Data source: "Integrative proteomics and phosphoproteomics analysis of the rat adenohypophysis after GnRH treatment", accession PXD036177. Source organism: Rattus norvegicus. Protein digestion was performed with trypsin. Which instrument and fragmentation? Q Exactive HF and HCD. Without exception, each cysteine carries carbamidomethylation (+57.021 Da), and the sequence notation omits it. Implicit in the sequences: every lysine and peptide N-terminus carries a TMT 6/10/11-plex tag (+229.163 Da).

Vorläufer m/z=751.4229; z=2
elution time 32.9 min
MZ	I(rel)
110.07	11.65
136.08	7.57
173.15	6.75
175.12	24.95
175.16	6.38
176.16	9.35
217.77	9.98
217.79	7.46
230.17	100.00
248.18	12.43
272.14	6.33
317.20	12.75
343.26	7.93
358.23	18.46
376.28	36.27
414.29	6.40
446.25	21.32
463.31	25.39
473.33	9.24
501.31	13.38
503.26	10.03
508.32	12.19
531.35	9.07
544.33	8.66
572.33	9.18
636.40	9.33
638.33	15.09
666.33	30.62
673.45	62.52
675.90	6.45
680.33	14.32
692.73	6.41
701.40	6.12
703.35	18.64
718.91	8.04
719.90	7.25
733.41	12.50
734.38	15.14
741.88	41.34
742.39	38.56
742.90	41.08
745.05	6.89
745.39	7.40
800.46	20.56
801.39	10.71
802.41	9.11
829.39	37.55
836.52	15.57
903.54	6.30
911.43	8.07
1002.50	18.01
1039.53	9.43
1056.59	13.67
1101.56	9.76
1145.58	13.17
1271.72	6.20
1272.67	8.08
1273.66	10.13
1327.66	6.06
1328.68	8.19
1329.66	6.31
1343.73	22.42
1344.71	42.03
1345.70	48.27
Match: SEGYYPISK
Estimated confidence: near certain, 99%
Elemental formula: C64[13C]8H110N12[15N]2O20
Intensity explained: 35%
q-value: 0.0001
Interpreted peaks:
* 136.08 = imm(Y)
* 230.17 = whole tag
* 317.20 = b1
* 376.28 = y1
* 446.25 = b2
* 463.31 = y2
* 503.26 = b3
* 638.33 = a4
* 666.33 = b4
* 673.45 = y4
* 829.39 = b5
* 1039.53 = b7
* 1056.59 = y7